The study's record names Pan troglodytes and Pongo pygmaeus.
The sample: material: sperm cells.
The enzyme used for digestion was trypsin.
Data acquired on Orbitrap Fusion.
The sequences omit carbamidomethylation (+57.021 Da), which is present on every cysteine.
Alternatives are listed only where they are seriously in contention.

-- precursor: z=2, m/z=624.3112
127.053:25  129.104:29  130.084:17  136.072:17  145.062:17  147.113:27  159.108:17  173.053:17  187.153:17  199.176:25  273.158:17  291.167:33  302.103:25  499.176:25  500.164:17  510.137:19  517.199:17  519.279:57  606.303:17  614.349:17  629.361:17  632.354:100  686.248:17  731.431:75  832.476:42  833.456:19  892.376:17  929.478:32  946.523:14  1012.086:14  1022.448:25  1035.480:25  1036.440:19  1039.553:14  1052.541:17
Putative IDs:
#1 GDENTVIDLGSK (confidence 99%)
Mods: none
Formula: C51H86N14O22
Error: +3.0 ppm
Share of listed intensity explained: 59%
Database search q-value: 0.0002
Order not fixed by the main ion series: G1-D2, D8-L9, G10-S11
Fragment assignments:
127.053:25(unknown)  129.104:29(y1-H2O)  130.084:17(y1-NH3)  136.072:17(unknown)  145.062:17(a2)  147.113:27(y1)  159.108:17(unknown)  173.053:17(b2)  187.153:17(unknown)  199.176:25(unknown)  273.158:17(y3-H2O)  291.167:33(y3)  302.103:25(b3)  499.176:25(b5-H2O)  500.164:17(b5-NH3)  510.137:19(unknown)  517.199:17(unknown)  519.279:57(y5)  606.303:17(unknown)  614.349:17(y6-H2O)  629.361:17(unknown)  632.354:100(y6)  686.248:17(unknown)  731.431:75(y7)  832.476:42(y8)  833.456:19(unknown)  892.376:17(unknown)  929.478:32(unknown)  946.523:14(y9)  1012.086:14(unknown)  1022.448:25(unknown)  1035.480:25(unknown)  1036.440:19(unknown)  1039.553:14(unknown)  1052.541:17(unknown)